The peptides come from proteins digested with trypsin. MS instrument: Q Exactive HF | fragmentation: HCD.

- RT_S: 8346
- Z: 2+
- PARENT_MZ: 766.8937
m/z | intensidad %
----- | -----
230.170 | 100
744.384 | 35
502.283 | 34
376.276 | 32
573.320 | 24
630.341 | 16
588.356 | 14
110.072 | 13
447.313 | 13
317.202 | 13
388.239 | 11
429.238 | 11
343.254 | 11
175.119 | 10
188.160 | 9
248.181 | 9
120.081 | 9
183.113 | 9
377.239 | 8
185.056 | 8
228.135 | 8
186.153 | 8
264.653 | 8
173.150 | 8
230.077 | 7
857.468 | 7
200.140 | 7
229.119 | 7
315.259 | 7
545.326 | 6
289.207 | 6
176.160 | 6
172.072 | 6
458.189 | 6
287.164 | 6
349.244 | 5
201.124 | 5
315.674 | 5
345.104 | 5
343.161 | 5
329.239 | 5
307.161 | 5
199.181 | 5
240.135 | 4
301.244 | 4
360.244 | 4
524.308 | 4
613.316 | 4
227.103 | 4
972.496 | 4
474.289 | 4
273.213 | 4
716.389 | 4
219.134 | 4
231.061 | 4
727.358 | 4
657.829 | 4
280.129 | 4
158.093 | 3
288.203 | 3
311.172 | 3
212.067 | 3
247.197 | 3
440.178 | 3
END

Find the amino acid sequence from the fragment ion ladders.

At charge 2+, a precursor m/z of 766.8937 gives a neutral mass of 1531.773 Da.

b ladder as read from the N-terminus, with a proton (1.007) as the base:
b1 317.202: +316.195 = S with the terminal +229.16
b2 388.239: +71.037 = A
b3 502.283: +114.044 = N
b4 573.320: +71.037 = A
b5 630.341: +57.021 = G
b6 744.384: +114.043 = N
b7 857.468: +113.084 = L/I
b8 972.496: +115.028 = D
Gap between the last b ion and the whole peptide (MH+, less water): 542.27 = a gap, not read here

Putting the steps together: (tmt)-SANAGNLD[542.27 Da]. This is not a full sequence. Each L may be isoleucine.

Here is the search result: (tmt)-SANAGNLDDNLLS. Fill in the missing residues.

542.27 Da is DNLLS, whose residues add up to 542.270.
The whole peptide comes to 1531.768 Da, against 1531.773 measured.

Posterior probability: 0.99
Fragment ions: 201.124 [y2-H2O]; 219.134 [y2]; 230.170 [intact tag]; 289.207 [a1]; 317.202 [b1]; 343.161 [int(NLD)]; 345.104 [int(DDN)]; 360.244 [a2]; 388.239 [b2]; 429.238 [y4-NH3]; 458.189 [int(NLDD)]; 474.289 [a3]; 502.283 [b3]; 545.326 [a4]; 573.320 [b4]; 613.316 [b5-NH3]; 630.341 [b5]; 716.389 [a6]; 727.358 [b6-NH3]; 744.384 [b6]; 857.468 [b7]; 972.496 [b8]